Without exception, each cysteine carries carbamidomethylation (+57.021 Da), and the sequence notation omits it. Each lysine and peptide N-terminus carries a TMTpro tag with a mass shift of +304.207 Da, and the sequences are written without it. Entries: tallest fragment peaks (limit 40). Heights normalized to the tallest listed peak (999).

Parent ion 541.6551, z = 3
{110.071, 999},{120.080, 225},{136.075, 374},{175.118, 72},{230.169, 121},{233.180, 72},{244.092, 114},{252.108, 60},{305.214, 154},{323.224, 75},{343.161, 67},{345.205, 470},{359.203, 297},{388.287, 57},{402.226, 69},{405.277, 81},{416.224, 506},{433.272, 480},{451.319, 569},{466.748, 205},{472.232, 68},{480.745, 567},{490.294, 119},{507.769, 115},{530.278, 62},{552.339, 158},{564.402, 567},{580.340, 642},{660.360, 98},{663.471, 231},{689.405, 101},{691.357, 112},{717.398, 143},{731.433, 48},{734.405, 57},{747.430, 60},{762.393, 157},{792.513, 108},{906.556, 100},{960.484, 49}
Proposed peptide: QFHNEVLK
How sure: 99%
Other candidates: none found
Mods: only the fixed ones
Molecular formula: C62[13C]14H121N15[15N]4O19
Calculated monoisotopic mass: 1621.9437 Da
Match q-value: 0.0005
From protein: Golgi-associated plant pathogenesis-related protein 1 (GLIPR2, Q9H4G4)
Location: 8-15
Measured neutral mass: 1621.943 Da
Residues whose order the peaks leave open: none
Annotation:
110.071,H immonium
120.080,F immonium
244.092,int. NE
252.108,int. HN
305.214,whole tag
343.161,int. NEV
359.203,b3²⁺
405.277,a1
416.224,b4²⁺
433.272,b1
451.319,y1
472.232,b5-NH3²⁺
480.745,b5²⁺
530.278,b6²⁺
552.339,a2
564.402,y2
580.340,b2
663.471,y3
689.405,a3
717.398,b3
792.513,y4
906.556,y5
960.484,b5

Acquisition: The sample derives from Homo sapiens. Digestion was done with trypsin. The instrument in this experiment was Orbitrap Exploris 480; ions were fragmented by HCD.